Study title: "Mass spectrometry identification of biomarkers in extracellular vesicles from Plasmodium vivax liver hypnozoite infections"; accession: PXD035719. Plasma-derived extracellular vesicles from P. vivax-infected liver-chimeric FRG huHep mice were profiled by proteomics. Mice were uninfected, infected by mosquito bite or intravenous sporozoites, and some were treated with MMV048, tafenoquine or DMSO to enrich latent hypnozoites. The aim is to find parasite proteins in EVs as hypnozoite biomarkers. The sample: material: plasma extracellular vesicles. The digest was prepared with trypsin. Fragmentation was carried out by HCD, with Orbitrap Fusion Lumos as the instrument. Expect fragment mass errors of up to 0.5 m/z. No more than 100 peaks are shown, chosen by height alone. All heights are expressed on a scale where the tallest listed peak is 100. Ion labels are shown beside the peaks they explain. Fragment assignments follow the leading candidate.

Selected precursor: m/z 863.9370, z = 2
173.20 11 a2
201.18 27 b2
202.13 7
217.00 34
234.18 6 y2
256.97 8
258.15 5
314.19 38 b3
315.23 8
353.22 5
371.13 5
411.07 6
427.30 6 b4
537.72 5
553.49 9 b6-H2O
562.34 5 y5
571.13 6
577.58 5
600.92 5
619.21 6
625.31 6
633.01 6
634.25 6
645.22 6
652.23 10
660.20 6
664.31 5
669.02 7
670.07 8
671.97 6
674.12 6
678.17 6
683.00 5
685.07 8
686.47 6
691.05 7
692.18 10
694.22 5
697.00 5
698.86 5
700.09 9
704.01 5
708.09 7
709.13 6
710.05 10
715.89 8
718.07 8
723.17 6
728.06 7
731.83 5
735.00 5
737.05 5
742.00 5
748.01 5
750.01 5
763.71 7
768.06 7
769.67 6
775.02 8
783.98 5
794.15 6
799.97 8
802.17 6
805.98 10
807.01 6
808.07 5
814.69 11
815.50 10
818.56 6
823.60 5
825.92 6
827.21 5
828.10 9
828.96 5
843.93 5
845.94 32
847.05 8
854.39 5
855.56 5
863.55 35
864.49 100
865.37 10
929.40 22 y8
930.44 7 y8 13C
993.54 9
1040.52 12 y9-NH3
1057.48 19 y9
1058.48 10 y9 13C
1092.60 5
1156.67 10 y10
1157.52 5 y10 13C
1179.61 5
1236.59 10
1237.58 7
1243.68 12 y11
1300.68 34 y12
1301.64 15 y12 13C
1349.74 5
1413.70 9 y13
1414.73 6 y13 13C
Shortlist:
1. SLLLGSVQGYM[+15.9949]EQASK (prob. 99%)
PTMs: oxidation on M11
Share of listed intensity explained: 27%
Backbone bonds with an ion: 9 of 15
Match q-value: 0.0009
Measured neutral mass: 1725.859 Da
Termini: one end was not made by the enzyme